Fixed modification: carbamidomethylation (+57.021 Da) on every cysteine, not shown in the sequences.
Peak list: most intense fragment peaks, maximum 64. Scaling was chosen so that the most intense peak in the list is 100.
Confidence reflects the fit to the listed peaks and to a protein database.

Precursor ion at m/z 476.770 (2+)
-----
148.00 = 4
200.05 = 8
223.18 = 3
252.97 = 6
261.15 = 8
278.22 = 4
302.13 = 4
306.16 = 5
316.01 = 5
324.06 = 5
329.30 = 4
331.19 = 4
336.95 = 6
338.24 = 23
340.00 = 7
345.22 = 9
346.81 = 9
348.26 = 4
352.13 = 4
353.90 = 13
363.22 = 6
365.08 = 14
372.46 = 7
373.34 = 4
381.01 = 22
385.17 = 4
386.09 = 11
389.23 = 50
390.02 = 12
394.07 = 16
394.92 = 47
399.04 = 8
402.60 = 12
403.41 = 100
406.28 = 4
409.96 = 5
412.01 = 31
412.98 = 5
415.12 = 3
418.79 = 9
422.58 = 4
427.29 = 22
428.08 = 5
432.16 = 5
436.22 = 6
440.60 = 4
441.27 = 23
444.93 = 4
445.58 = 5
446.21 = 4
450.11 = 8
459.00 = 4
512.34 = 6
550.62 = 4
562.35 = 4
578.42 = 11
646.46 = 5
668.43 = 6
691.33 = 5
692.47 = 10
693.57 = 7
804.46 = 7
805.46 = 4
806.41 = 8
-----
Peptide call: VGKRHNLE
Conf.: confident
PTMs: none
Chemical formula: C40H69N15O12
Backbone bonds with an ion: 7 of 7
Organism: Schizosaccharomyces pombe
Order not fixed by the main ion series: none
Assigned peaks: y1 (148.00) | y2 (261.15) | y4 (512.34) | y5 (668.43) | y6++ (399.04) | y7++ (427.29) | b4 (441.27) | b5 (578.42) | b6 (692.47) | b6++ (346.81) | b7++ (403.41)

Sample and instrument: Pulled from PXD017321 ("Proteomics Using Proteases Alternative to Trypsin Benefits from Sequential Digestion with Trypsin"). Sample species: Schizosaccharomyces pombe OY26. The spectra come from LTQ Orbitrap Elite, and fragmentation was by CID. Expect fragment mass errors of up to 0.5 m/z.